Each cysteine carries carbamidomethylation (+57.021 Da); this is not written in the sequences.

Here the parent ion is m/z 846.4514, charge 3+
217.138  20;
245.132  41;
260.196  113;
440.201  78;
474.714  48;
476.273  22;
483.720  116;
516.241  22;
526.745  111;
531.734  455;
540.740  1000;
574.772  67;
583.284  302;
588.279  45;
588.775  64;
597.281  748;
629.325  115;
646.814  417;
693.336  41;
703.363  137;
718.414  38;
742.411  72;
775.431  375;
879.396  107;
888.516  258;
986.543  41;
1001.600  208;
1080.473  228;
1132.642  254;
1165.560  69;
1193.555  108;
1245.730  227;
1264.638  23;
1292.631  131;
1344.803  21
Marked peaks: y2 at 260.196; y4 at 476.273; y6 at 718.414; y7 at 775.431; y8 at 888.516; y9 at 1001.600; y10 at 1132.642; y11 at 1245.730; y12 at 1344.803; b5 at 693.336; b7 at 879.396; b7^2 at 440.201; b8^2 at 483.720; b9 at 1080.473; b9^2 at 540.740; b10 at 1193.555; b10^2 at 597.281; b11 at 1292.631; b11^2 at 646.814; b12^2 at 703.363; b8-18^2 at 474.714; b9-18^2 at 531.734; b10-18^2 at 588.279; b10-17^2 at 588.775; a10 at 1165.560; a11 at 1264.638; int IM-28 at 217.138; int IM at 245.132
First choice: [Acetyl]-ELRDHADSNIVIMLIGNKTDLK, 80%
Precursor neutral mass: 2536.332 Da

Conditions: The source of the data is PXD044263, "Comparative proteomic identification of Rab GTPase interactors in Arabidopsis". Sample: Arabidopsis thaliana. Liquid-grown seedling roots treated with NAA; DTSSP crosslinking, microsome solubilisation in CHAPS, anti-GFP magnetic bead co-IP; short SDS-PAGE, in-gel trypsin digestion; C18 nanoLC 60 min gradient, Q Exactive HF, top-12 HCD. The sample: strain: Col-0; material: roots; treatment: naphthyl acetic acid; dose: 5 µM; time: 3 days after treatment (17 days growth); medium: 0.3x Murashige and Skoog, 1% sucrose, liquid; extract: anti-GFP co-immunoprecipitation of crosslinked microsomes. Digest: trypsin.